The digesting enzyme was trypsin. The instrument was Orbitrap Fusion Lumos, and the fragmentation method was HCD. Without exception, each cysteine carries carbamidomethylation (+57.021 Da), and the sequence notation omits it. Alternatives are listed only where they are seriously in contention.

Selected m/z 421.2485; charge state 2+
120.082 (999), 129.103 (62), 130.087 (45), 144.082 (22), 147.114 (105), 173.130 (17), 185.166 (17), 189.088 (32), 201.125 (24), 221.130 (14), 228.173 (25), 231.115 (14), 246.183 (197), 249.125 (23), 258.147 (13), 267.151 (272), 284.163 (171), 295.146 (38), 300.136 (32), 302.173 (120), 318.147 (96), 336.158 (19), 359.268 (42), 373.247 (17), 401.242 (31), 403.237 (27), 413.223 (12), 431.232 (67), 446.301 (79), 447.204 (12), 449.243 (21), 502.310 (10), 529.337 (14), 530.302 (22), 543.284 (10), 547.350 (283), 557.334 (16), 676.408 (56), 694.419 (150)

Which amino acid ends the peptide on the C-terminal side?
That is lysine (K).

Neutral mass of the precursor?
A neutral mass of 840.482 Da follows from (m/z − 1.00728) × 2.

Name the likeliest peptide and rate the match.
FFTSIVK, probability 98%

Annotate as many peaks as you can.
147.114 is y_1, 246.183 is y_2, 359.268 is y_3, 446.301 is y_4, 547.350 is y_5, 694.419 is y_6, 295.146 is b_2, 129.103 is y_1-H2O, 130.087 is y_1-NH3, 228.173 is y_2-H2O, 529.337 is y_5-H2O, 676.408 is y_6-H2O, 267.151 is a_2, 173.130 is int SI-CO, 189.088 is int TS, 201.125 is int SI, 221.130 is int FT-CO, 231.115 is int FT-H2O, 249.125 is int FT, 284.163 is int TSI-H2O, 302.173 is int TSI, 318.147 is int FTS-H2O, 336.158 is int FTS, 401.242 is int TSIV, 449.243 is int FTSI, 120.082 is Imm-F

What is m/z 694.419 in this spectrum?
m/z 694.419 corresponds to y_6, i.e. the last 6 residues (FTSIVK), charge 1+.

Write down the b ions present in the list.
b2.

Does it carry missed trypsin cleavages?
It has none.

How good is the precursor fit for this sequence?
Calculated m/z 421.2445 implies an error of +9.4 ppm.